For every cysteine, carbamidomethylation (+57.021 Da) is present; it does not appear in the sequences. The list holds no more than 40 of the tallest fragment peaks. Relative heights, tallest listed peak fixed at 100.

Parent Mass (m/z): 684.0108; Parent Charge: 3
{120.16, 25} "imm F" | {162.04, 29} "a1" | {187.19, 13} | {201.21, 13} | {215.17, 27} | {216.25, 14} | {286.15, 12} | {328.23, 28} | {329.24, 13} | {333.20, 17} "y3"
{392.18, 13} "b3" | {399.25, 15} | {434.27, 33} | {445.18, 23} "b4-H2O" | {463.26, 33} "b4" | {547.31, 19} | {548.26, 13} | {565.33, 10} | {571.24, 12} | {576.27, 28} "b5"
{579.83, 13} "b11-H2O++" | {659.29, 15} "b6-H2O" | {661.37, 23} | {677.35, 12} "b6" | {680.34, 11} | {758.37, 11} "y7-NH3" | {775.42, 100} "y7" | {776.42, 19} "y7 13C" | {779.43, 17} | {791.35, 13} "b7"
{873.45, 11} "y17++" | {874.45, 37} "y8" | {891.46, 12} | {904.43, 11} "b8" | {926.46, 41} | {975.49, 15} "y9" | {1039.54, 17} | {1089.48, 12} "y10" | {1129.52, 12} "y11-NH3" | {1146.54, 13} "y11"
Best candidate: [+42.0106]-FDSAITNLGNTVTNLNSAR
Probability: 85%
Mods: acetylation on the N-terminus; Formula: C86H140N26O32; Mass error: -1.0 ppm; Bond coverage: 12 of 18; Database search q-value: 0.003; Precursor neutral mass: 2049.011 Da

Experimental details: Experimental condition: organism: Salmonella enterica serovar Typhimurium; material: cells; medium: M9CA medium with glucose. Peptides were produced with trypsin as the protease. Spectra from Orbitrap Fusion Lumos. MS2 resolution: low (0.5 m/z tolerance).